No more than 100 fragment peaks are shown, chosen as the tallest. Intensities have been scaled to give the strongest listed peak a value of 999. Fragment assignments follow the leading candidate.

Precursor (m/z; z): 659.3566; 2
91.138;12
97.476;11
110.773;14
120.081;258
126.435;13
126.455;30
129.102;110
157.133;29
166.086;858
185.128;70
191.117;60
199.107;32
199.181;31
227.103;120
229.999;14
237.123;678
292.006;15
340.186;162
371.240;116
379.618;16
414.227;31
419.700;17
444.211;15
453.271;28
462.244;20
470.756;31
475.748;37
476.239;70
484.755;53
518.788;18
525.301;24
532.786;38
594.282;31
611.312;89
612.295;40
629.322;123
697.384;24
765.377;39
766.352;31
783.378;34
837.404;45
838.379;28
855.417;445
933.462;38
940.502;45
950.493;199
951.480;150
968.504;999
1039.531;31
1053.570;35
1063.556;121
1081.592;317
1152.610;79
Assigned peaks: y1 +F (166.086), y2 +A (237.123), b6 (629.322), b8 +PE (855.417), b9 +L (968.504), b9++ (484.755), b10 +I (1081.592), b11 +A (1152.610), b6-H2O (611.312), b6-NH3 (612.295), b8-H2O (837.404), b8-NH3++ (419.700), b9-H2O (950.493), b9-NH3 (951.480), b9-H2O++ (475.748), b9-NH3++ (476.239), b10-NH3++ (532.786), a9 (940.502), internal IA-CO (157.133), internal IA (185.128), internal TP (199.107), internal PE (227.103), internal PEL (340.186), internal LDNT (444.211), internal PELI (453.271), imm. F (120.081)
Candidate peptides:
1. GKLDNTPELIAF - 99%
Formula: C60H96N14O19
Calculated monoisotopic mass: 1316.6976 Da
Backbone bonds with an ion: 5 of 11
Protein: Isocitrate dehydrogenase [NADP] (SMACR_06282, A0A8S8ZWI8)
Observed mass: 1316.699 Da
Order not fixed by the main ion series: G1-T6, P7-E8

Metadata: Organism: Sordaria macrospora. The sample: strain: R19027 (wild type); genotype: wild type; genome: PRJNA391581; material: mycelium; time: 7 days; medium: BMM liquid medium; method: trypsin digestion, pH 8. Digestion of the proteins employed trypsin.